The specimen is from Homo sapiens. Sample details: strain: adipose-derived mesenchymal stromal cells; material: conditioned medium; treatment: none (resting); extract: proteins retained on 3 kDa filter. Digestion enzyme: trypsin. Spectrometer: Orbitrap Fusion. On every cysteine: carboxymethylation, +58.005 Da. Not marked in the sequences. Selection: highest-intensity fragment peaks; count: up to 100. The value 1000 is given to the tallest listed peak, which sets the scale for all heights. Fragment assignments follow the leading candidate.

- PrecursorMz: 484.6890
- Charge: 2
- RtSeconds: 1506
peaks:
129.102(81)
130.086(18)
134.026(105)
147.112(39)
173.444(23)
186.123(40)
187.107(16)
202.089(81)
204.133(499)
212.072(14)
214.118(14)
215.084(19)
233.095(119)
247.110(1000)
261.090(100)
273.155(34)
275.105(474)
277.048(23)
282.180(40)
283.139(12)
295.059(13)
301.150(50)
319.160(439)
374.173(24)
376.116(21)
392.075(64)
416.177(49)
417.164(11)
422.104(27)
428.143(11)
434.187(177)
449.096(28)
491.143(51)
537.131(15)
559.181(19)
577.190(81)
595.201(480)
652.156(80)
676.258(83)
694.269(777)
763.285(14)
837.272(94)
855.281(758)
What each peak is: 129.102 -> y1-H2O+, 130.086 -> y1-NH3+, 147.112 -> y1+, 186.123 -> y2-H2O+, 187.107 -> y2-NH3+, 204.133 -> y2+, 233.095 -> CV-CO internal, 247.110 -> a2+, 261.090 -> CV internal, 275.105 -> b2+, 277.048 -> CD internal, 301.150 -> y3-H2O+, 319.160 -> y3+, 374.173 -> b3+, 376.116 -> VCD internal, 392.075 -> CDN[+0.9840] internal, 416.177 -> y4-H2O+, 417.164 -> y4-NH3+, 422.104 -> CVC internal, 428.143 -> y7++, 434.187 -> y4+, 449.096 -> CDN[+0.9840]G internal, 491.143 -> VCDN[+0.9840] internal, 537.131 -> CVCD internal, 577.190 -> y5-H2O+, 595.201 -> y5+, 676.258 -> y6-H2O+, 694.269 -> y6+, 837.272 -> y7-H2O+, 855.281 -> y7+
Possible sequences:
#1 ICVCDN[+0.9840]GK (confidence 99%)
Theoretical neutral mass: 967.3627 Da
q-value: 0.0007
From protein: Collagen alpha-1(I) chain (COL1A1, P02452)
Residues whose order the peaks leave open: none